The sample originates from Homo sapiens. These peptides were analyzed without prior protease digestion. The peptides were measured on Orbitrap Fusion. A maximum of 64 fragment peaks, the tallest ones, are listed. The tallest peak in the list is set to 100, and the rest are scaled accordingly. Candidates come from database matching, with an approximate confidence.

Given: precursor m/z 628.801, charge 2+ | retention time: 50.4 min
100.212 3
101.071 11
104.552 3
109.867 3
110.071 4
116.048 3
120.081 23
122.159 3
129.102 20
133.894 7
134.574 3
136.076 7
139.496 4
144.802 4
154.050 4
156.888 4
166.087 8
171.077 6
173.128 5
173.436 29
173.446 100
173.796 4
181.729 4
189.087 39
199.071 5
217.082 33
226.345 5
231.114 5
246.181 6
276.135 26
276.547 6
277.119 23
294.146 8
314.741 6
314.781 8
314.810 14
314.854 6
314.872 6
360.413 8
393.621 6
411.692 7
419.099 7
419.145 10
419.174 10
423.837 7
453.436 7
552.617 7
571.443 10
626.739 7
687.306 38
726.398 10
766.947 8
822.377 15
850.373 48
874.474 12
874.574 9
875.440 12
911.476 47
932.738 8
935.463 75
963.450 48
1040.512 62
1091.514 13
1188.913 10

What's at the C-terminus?
Phenylalanine, symbol F.

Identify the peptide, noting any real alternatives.
SEEGQRYIQF
Confidence: 0.99

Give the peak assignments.
imm Q (101.071) | imm F (120.081) | imm Y (136.076) | y1 (166.087) | a2 (189.087) | b2-H2O (199.071) | b2 (217.082) | y2-H2O (276.135) | y2-NH3 (277.119) | y2 (294.146) | b6 (687.306) | y5 (726.398) | a7 (822.377) | b7 (850.373) | y7 (911.476) | a8 (935.463) | b8 (963.450) | y8 (1040.512) | b9 (1091.514)

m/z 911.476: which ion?
m/z 911.476 is labelled y7, which refers to the last 7 residues (GQRYIQF), charge 1+.

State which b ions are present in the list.
b2, b6, b7, b8 and b9.